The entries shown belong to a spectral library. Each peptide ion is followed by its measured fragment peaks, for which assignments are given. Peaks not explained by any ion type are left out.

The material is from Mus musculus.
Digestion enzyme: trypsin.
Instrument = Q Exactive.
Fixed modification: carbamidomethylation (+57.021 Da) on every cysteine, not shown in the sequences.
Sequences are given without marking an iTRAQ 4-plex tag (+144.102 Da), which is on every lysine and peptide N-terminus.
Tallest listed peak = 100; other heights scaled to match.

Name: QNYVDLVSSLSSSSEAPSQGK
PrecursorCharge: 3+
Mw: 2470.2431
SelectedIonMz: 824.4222
mz: [136.0760,145.1090,157.0600,173.1280,175.0710,187.1070,199.0710,201.1230,215.1030,217.0820,238.1190,245.1720,256.1290,270.1080,270.1450,273.1680,288.1190,288.1550,291.2140,313.1500,330.6930,348.2360,387.2110,459.2690,476.2950,522.2770,545.3160,550.2730,563.3260,642.3690,649.3430,660.3800,731.4170,747.3400,764.3690,842.4470,849.4570,860.4580,877.4540,947.4920,976.5240,1034.5200,1045.5439,1121.5570,1132.5710,1208.5920]
h: [5,22,4,4,3,4,3,7,6,3,3,3,3,3,7,16,3,3,24,3,6,26,7,10,10,9,3,25,18,4,21,74,26,5,100,4,6,5,63,8,15,5,8,3,6,5]
ion: ["imm(Y)","whole tag","int SS-H2O","int SL-CO","int SS","int VS","int SE-H2O","int SL","int VD","int SE","int APS-H2O","a1","int APS","int SEA-H2O","int SSL-H2O","b1","int SEA","int SSL","y1","int PSQ","y5++","y2","b2","y3-NH3","y3","a3","y4-H2O","b3","y4","y5-H2O","b4","y5","y6","b5-NH3","b5","y7-H2O","a6","y7","b6","y8","b7","y9","b8-H2O","y10","b9-H2O","y11"]
Est. probability: 99%

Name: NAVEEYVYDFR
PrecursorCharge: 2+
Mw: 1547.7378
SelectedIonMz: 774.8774
mz: [112.0870,120.0810,136.0760,145.1090,158.0920,175.1190,229.1180,231.1570,235.1440,259.0930,259.1520,263.1390,279.0970,293.1130,302.1950,304.1760,305.1610,322.1870,330.1890,358.1610,378.1660,392.1820,401.2630,404.1460,412.2310,420.1880,422.1560,426.1650,429.2580,437.2150,521.2230,530.3060,558.3010,583.2510,600.2790,659.3500,687.3440,699.3440,822.4140,850.4070,862.4100,949.4780,973.4420,991.4530,1102.4830,1120.4950,1219.5649,1227.5720,1290.6010]
h: [1,5,7,7,6,17,2,4,3,4,23,3,2,2,6,1,10,100,22,2,2,1,10,2,1,3,4,1,16,2,2,2,12,4,3,2,17,3,3,9,10,3,1,9,2,14,7,1,8]
ion: ["imm(R-NH3)","imm(F)","imm(Y)","whole tag","y1-NH3","y1","int VE","a1","int YV-CO","int EE","b1","int YV","int YD","int EY","a2","y2-H2O","y2-NH3","y2","b2","int VEE","int VYD","int EYV","a3","int EEY-H2O","b3-NH3","y3-NH3","int EEY","int YDF","b3","y3","int VEEY","a4","b4","y4-NH3","y4","a5","b5","y5","a6","b6","y6","b7","y7-H2O","y7","y8-H2O","y8","y9","b9","y10"]
Est. probability: 99%

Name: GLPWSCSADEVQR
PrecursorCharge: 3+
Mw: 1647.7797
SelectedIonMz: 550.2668
mz: [102.0550,133.0430,145.1080,158.0920,159.0920,175.1190,202.1290,286.1510,287.2200,303.1770,315.2150,402.2470,412.2670,531.2890,570.3530,598.3530,646.3160,667.3700,717.3510,804.3850,964.4170,1051.4470]
h: [9,20,75,18,54,81,12,14,16,11,55,100,14,37,12,15,40,17,30,44,14,8]
ion: ["imm(E)","imm(C(cam))","whole tag","y1-NH3","imm(W)","y1","b1","y2-NH3","a2","y2","b2","y3","b3","y4","a4","b4","y5","b5-H2O","y6","y7","y8","y9"]
Est. probability: 99%